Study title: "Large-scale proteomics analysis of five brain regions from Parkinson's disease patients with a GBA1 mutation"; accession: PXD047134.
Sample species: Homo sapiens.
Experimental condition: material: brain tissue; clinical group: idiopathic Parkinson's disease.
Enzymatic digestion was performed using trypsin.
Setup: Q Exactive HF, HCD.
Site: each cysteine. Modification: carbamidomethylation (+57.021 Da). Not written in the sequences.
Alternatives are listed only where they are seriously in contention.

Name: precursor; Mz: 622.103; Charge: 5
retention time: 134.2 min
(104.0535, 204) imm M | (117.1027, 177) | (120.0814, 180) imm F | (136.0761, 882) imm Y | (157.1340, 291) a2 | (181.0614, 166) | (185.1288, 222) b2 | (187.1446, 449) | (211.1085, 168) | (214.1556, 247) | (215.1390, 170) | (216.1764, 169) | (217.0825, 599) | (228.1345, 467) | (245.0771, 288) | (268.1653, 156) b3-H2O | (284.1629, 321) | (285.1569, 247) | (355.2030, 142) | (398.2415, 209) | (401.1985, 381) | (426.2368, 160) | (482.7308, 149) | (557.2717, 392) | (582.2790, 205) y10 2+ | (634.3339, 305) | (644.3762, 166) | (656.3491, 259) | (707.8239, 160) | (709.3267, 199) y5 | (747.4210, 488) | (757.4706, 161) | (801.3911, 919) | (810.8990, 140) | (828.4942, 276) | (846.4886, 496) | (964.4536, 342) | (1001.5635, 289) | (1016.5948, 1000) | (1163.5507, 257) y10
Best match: LATLMSTEEGRPHFELMPGNSVYHFDK (confidence 60%)
Neutral mass: 3105.479 Da
Likely interfering peptide: VQGLVISQMLR (2+, m/z 622.36): 228.1345 (b2) | 285.1569 (b3) | 398.2415 (b4) | 634.3339 (y5) | 747.4210 (y6) | 846.4886 (y7) | 1016.5948 (y9)